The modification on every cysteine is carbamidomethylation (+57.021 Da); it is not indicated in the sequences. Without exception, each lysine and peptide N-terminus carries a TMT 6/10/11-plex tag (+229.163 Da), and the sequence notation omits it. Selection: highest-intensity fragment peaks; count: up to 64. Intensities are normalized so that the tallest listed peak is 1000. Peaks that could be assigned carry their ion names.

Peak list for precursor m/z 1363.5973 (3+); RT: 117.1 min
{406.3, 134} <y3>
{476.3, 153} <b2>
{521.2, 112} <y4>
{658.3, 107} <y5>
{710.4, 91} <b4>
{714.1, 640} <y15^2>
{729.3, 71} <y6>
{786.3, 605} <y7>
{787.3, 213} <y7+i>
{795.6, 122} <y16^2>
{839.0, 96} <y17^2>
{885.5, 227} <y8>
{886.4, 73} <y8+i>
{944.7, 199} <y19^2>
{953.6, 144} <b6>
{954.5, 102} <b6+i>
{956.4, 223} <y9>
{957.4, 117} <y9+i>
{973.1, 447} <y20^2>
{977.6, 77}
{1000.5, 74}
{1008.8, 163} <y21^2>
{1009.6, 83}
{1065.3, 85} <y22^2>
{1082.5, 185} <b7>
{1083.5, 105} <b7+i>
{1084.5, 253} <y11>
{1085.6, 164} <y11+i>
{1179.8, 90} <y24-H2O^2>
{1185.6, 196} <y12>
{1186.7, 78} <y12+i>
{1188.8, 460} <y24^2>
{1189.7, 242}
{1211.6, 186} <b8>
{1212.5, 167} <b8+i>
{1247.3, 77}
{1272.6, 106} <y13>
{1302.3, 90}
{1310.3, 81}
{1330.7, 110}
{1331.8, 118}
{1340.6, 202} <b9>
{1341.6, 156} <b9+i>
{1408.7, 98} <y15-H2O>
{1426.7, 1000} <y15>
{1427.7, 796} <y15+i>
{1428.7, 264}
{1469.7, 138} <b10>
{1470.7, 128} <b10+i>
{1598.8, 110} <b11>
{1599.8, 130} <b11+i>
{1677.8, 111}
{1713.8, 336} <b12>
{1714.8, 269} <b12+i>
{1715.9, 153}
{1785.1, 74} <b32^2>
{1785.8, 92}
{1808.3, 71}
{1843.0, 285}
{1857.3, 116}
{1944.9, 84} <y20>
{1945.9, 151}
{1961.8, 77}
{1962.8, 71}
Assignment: FVAYNEEEEEEDCSLAGPNSYPGSTGAAVGAHDACR
Confidence: 99%
Lower-ranked matches: none close
Modified residues: only the fixed ones
Formula: C168[13C]4H255N46[15N]O65S2
Monoisotopic mass: 4087.7639 Da
Mass error: +1.5 ppm
Bond coverage: 26 of 35
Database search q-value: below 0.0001
Protein match: Afadin (AFDN, P55196)
Protein positions: 1730-1765
Organism: Homo sapiens

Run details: Species: Homo sapiens. Protein digestion was performed with trypsin. Spectra were acquired by CID fragmentation; the instrument was Orbitrap Fusion. Fragment m/z values are accurate only to about 0.5.